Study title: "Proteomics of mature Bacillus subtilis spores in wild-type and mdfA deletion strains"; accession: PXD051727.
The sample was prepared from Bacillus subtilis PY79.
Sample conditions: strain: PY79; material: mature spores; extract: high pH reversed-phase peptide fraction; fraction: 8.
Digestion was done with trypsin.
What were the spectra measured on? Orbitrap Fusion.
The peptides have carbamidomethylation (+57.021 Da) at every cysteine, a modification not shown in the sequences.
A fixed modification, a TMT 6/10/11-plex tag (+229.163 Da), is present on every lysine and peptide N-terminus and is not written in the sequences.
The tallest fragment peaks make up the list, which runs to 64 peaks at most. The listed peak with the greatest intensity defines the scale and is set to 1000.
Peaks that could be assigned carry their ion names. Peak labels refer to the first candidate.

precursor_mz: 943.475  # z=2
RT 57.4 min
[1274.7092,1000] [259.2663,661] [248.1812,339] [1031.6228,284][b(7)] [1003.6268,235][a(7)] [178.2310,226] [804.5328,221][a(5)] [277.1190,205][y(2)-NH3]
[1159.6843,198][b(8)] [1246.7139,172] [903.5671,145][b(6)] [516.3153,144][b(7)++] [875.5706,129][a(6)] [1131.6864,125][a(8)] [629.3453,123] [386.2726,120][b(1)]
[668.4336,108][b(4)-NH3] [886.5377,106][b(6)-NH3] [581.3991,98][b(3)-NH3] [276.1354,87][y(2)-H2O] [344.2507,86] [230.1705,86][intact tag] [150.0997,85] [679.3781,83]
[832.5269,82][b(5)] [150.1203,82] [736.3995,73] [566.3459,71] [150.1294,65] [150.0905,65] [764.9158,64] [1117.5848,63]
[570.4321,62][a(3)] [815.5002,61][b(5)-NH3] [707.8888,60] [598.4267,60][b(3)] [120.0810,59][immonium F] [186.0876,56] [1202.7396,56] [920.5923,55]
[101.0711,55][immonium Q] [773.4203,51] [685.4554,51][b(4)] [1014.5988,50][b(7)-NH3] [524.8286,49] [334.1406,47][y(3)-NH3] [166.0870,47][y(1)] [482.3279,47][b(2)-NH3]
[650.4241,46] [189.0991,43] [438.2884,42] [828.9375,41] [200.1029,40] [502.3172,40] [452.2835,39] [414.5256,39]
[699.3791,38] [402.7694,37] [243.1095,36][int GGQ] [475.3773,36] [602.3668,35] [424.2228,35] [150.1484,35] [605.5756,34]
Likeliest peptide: RLVSFAQQNM(ox)GGGQF picked at isotope +1 (confidence 0.35) / RLVSFAEQNM(ox)GGGQF (confidence 0.25) / RLVSFAQENM(ox)GGGQF (confidence 0.10)